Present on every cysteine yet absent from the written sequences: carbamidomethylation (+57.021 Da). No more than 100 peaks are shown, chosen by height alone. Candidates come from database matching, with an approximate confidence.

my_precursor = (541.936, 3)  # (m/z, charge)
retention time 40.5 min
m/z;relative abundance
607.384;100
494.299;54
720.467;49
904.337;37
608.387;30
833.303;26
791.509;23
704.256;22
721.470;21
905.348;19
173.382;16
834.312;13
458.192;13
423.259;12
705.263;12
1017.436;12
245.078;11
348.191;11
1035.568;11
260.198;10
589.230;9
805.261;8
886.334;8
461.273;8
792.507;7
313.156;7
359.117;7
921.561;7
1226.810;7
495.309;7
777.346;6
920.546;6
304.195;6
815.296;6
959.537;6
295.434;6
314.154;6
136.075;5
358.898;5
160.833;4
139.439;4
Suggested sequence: VGGDEMDEAIIAYIK (very strong)
Modified residues: none
Elemental formula: C71H114N16O25S
Explained intensity: 82%
Bonds covered: 9 of 14
Measured neutral mass: 1622.786 Da
Order not shown by the fragments: V1-E5, I14-K15
Assigned peaks:
136.08 Y immonium
245.08 internal DE
260.20 y(2)
304.20 y(5) 2+
348.19 internal IAY
423.26 y(3)
458.19 b(5)
494.30 y(4)
589.23 b(6)
607.38 y(5)
608.39 y(5) M+1
704.26 b(7)
705.26 b(7) M+1
720.47 y(6)
721.47 y(6) M+1
791.51 y(7)
792.51 y(7) M+1
815.30 b(8)-H2O
833.30 b(8)
834.31 b(8) M+1
886.33 b(9)-H2O
904.34 b(9)
905.35 b(9) M+1
920.55 y(8)
1035.57 y(9)

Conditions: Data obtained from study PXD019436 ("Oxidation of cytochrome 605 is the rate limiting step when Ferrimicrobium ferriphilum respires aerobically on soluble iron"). The sample under study is from Ferrimicrobium acidiphilum DSM 19497. The sample: strain: DSM 19497; material: cells. Proteolysis: trypsin. Spectra were recorded on Orbitrap Fusion using HCD fragmentation.